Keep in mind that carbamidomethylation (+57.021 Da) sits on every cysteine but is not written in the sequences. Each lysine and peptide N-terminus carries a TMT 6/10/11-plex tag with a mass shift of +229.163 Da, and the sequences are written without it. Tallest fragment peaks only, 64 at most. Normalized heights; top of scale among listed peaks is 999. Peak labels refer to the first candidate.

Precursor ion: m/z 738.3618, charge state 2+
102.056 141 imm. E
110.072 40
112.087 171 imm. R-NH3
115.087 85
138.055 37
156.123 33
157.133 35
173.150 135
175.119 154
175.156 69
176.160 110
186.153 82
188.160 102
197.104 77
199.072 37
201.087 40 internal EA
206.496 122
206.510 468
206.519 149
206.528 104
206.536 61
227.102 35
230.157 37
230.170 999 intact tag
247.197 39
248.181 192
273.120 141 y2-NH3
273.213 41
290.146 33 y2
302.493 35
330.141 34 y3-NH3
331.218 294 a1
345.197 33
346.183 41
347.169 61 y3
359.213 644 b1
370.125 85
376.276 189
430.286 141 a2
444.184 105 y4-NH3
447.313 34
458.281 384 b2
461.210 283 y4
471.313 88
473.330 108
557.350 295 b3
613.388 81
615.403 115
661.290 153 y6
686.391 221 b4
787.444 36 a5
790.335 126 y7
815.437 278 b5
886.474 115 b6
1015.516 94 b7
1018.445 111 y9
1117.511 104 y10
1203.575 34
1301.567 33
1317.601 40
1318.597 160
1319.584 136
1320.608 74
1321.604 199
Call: EVVEEAENGRD, probability 0.99
Modified residues: only the fixed ones | Formula: C57[13C]4H99N16[15N]O25 | Calculated monoisotopic mass: 1474.7103 Da | Bonds covered: 9 of 10 | Protein: Prothymosin alpha (PTMA, P06454) | Residues the ladder does not order: R10-D11

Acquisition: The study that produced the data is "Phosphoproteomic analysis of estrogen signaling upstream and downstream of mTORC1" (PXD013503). Origin (species): Homo sapiens. Sample conditions: strain: MCF-7; material: cells; mixed conditions: estrogen; estrogen plus rapamycin. Acquired on Q Exactive.